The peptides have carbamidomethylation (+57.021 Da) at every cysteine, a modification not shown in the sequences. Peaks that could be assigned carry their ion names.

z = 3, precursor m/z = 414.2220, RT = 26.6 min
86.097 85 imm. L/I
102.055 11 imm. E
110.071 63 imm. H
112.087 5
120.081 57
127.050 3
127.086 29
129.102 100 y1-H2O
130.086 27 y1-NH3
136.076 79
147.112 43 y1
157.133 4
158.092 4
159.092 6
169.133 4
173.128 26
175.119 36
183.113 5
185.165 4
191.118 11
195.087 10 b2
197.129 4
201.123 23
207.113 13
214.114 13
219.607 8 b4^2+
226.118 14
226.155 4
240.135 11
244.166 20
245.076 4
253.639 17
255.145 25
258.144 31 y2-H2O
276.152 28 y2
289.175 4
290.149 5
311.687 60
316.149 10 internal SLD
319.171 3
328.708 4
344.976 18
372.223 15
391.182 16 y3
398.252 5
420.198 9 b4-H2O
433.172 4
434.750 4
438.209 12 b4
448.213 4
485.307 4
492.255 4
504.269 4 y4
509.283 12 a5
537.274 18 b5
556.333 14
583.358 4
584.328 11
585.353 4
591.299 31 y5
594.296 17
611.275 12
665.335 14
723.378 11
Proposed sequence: HGKDVLSLDEK [near certain]
Molecular formula: C53H89N15O19 | Monoisotopic mass: 1239.6459 Da | Bond coverage: 8 of 10 | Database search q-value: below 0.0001 | From protein: Choline/carnitine acyltransferase domain-containing protein (DPMN_118172, A0A9D4JQV2) | Protein positions: 240-250 | Neutral mass: 1239.644 Da

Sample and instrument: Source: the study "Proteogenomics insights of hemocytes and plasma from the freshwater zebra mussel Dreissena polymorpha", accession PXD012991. Material from Dreissena polymorpha was analysed. The proteins underwent trypsin digestion. Measurements were performed with Q Exactive as the instrument.